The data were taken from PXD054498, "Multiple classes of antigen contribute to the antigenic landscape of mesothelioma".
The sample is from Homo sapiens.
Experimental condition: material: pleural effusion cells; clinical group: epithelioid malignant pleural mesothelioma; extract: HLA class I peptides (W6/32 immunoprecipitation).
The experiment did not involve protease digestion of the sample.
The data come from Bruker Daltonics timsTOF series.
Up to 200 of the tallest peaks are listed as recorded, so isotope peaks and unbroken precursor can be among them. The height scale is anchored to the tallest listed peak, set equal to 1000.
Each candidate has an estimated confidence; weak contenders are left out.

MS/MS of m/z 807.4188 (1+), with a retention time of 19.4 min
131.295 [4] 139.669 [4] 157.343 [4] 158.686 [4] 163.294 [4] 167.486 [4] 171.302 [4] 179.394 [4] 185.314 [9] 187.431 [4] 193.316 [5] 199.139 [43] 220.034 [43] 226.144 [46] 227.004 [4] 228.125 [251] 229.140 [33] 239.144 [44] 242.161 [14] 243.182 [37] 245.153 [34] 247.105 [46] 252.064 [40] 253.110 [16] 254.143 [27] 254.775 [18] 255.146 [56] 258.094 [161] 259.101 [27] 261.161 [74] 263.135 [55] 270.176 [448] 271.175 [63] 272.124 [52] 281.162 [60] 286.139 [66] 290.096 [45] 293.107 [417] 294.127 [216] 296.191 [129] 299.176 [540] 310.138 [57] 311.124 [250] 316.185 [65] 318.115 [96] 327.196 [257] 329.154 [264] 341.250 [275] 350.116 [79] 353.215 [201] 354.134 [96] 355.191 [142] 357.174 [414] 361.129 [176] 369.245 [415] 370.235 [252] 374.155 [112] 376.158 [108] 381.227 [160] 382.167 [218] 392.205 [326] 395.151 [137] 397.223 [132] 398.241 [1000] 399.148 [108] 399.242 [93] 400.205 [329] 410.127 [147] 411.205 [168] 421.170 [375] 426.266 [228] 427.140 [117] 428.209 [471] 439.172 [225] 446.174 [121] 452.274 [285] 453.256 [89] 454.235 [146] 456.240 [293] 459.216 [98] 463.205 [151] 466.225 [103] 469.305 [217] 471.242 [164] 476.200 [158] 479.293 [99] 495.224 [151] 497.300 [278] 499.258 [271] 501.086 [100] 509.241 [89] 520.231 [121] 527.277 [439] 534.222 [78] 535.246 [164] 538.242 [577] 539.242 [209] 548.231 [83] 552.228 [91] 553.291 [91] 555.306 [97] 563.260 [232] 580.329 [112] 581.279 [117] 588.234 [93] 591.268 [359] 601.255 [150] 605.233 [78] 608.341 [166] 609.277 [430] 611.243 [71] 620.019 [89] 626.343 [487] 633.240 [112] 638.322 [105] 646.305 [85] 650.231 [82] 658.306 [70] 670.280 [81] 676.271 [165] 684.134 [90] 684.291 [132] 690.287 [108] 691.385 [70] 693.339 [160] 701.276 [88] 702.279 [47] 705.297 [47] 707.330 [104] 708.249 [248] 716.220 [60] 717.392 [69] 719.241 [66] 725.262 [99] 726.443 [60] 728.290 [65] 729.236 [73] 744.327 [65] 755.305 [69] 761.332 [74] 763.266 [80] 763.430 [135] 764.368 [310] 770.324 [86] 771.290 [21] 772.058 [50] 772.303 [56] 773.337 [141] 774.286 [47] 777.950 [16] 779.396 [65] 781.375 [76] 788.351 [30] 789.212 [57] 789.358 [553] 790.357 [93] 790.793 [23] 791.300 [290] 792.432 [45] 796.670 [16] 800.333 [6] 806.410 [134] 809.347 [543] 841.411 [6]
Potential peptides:
- VVAVGAEY	0.99
PTMs: none; Backbone bonds with an ion: 6 of 7; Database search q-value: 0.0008; Observed mass: 806.412 Da; Residues whose order the peaks leave open: none
Peak assignments: {"311.12": "y(2)+", "439.17": "y(4)+", "538.24": "y(5)+", "609.28": "y(6)+", "199.14": "b(2)+", "270.18": "b(3)+", "369.25": "b(4)+", "426.27": "b(5)+", "497.30": "b(6)+", "626.34": "b(7)+", "293.11": "y(2)-H2O+", "421.17": "y(4)-H2O+", "520.23": "y(5)-H2O+", "591.27": "y(6)-H2O+", "479.29": "b(6)-H2O+", "608.34": "b(7)-H2O+", "341.25": "a(4)+", "469.31": "a(6)+", "327.20": "int VAVG", "357.17": "int VGAE", "271.18": "b(3)+ 13C", "539.24": "y(5)+ 13C"}